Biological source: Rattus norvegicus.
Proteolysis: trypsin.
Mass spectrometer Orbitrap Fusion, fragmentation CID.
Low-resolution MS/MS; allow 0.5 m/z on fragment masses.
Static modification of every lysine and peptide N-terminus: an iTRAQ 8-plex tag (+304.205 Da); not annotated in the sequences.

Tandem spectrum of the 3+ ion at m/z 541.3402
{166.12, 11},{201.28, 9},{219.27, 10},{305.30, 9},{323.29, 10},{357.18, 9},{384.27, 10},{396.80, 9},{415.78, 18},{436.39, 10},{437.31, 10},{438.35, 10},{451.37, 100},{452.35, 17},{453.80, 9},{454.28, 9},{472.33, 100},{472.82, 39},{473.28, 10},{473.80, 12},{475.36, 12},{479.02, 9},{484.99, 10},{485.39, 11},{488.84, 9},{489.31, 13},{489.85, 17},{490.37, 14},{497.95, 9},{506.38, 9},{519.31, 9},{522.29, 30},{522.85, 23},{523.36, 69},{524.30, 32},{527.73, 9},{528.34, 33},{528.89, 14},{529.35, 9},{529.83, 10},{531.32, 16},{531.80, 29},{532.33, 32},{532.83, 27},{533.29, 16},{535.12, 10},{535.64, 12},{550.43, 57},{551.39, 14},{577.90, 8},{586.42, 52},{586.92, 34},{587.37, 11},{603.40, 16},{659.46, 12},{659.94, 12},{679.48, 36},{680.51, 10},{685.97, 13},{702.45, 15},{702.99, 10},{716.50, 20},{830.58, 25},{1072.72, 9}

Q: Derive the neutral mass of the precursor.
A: Take the m/z, subtract 1.00728, multiply what remains by 3, and you get 1620.999 Da.

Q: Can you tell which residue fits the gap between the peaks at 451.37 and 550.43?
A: The two peaks differ by 99.06; this matches valine (V), residue mass 99.07.

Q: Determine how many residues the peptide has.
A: It contains 9 residues.

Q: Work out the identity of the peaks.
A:
451.37  y1 +K
550.43  y2 +V
679.48  y3 +E
396.80  y4^2+ +L
453.80  y5^2+ +N
490.37  b2 +GQ
603.40  b3 +I
716.50  b4 +L
830.58  b5 +N
415.78  b5^2+
1072.72  b7 +LE
586.42  b8^2+ +V
532.33  y2-H2O
472.33  b6^2+ or b2-H2O
535.64  precursor-H2O^3+
452.35  y1 13C
551.39  y2 13C
680.51  y3 13C

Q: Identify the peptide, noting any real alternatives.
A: GQILNLEVK 99%

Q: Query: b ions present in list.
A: b2, b3, b4, b5, b7 and b8.

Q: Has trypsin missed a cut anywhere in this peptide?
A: None were missed.

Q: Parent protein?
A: ATP synthase peripheral stalk subunit OSCP, mitochondrial (Atp5po, Q06647), residues 168 to 176; the same sequence is also encoded elsewhere (other genes: 1).